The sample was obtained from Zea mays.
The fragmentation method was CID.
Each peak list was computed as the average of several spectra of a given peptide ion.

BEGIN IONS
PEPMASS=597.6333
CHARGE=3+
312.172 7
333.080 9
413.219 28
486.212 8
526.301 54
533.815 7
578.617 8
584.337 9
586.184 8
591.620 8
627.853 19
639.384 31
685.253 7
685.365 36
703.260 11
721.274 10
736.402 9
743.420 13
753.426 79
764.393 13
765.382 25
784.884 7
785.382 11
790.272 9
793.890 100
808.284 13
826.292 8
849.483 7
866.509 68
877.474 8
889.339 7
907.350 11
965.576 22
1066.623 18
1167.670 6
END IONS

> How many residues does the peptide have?
16 residues.

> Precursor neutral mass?
(m/z − 1.00728) × 3 = 1789.878 Da.

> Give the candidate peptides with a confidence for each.
GFGC[+57.0215]DSTTVINILTHR
Confidence: near certain

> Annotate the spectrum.
312.172 -> y2 +HR | 413.219 -> y3 +T | 526.301 -> y4 +L | 639.384 -> y5 +I | 753.426 -> y6 +N | 866.509 -> y7 +I | 965.576 -> y8 +V | 1066.623 -> y9 +T | 533.815 -> y9++ | 1167.670 -> y10 +T | 584.337 -> y10++ | 627.853 -> y11++ +S | 685.365 -> y12++ +D | 765.382 -> y13++ +C[+57.0215] | 793.890 -> y14++ +G | 578.617 -> y15+++ +F | 826.292 -> b8 | 736.402 -> y6-NH3 | 849.483 -> y7-NH3 | 784.884 -> y14-H2O++ | 785.382 -> y14-NH3++ | 808.284 -> b8-H2O | 907.350 -> b9-H2O | 591.620 -> p-H2O+++ | 333.080 -> internal-GC[+57.0215]D